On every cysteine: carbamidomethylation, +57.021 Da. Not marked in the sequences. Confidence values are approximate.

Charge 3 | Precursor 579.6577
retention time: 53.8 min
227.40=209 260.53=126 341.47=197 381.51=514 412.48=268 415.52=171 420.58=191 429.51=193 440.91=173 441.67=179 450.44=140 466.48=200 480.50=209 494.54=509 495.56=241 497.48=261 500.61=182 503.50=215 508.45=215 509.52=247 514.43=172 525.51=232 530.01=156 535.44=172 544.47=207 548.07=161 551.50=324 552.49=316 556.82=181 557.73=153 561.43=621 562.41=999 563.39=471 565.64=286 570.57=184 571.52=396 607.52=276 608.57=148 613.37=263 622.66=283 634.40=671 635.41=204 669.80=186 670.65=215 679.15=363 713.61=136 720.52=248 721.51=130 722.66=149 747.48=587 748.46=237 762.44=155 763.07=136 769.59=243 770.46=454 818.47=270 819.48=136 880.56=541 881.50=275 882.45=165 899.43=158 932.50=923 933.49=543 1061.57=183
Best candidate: GKQSLETICLLLSFK [99%]
PTMs: only the fixed ones; Molecular formula: C78H133N19O23S; Mass error: -1.7 ppm; Protein: Serine/threonine-protein phosphatase (CHLRE_06g292550v5, Q9XGU3); Location: 94-108; Organism: Chlamydomonas reinhardtii
Ions assigned: 381.51 -> y3, 494.54 -> y4, 607.52 -> y5, 720.52 -> y6, 880.56 -> y7, 440.91 -> y7++, 548.07 -> y9++, 514.43 -> b5, 429.51 -> b8++, 509.52 -> b9++, 622.66 -> b11++, 679.15 -> b12++, 722.66 -> b13++, 713.61 -> b13-H2O++, 497.48 -> y8++ or b5-NH3, 721.51 -> y6 isotope, 881.50 -> y7 isotope

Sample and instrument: The analysed material came from Chlamydomonas reinhardtii. Recorded for this sample: run type: fraction series; material: whole cells; fraction: 50. The sample was digested using trypsin. Peptides were fragmented with CID. Fragments were measured at unit resolution, so match them within 0.5 m/z.